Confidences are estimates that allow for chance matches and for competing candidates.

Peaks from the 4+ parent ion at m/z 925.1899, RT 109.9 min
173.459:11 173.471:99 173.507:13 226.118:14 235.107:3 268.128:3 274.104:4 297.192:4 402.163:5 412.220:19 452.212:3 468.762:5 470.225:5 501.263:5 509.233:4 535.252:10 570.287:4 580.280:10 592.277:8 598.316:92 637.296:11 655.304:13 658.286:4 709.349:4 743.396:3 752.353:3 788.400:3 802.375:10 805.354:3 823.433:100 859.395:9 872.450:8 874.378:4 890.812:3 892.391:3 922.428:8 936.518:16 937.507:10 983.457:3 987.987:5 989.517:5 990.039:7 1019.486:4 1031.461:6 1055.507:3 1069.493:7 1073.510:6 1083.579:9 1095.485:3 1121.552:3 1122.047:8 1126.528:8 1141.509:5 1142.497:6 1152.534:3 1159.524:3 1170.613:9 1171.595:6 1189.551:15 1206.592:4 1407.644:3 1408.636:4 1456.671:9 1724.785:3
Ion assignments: 226.118 int. PQ, 235.107 int. FS, 268.128 int. GPP(ox), 274.104 b3, 402.163 b5, 412.220 y7^2+, 452.212 int. PPQE, 468.762 y8^2+, 501.263 y4, 509.233 int. P(ox)GPPSG, 535.252 int. PP(ox)GPP(ox)G, 580.280 b7-H2O, 598.316 y5, 637.296 b8-H2O, 655.304 b8, 709.349 y6-NH3, 752.353 b9, 823.433 y7, 922.428 b11, 936.518 y8, 987.987 y18^2+, 1019.486 b12, 1083.579 y9, 1121.552 y21^2+, 1170.613 y10, 1189.551 b14, 1206.592 y23^2+, 1456.671 b17
Call: TGDAGPVGPP(ox)GPP(ox)GPP(ox)GPP(ox)GPPSGGFDFSFLPQPPQEK (prob. 0.35)
Observed mass: 3696.730 Da

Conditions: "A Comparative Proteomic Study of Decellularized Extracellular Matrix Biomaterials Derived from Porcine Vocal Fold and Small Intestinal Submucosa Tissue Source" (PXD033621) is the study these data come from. Species: Sus scrofa. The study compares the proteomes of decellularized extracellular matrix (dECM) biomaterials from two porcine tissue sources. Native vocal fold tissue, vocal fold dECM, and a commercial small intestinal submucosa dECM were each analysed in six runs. The sample: material: vocal fold; treatment: decellularized. Proteins were proteolysed with trypsin. The instrument in this experiment was Orbitrap Fusion.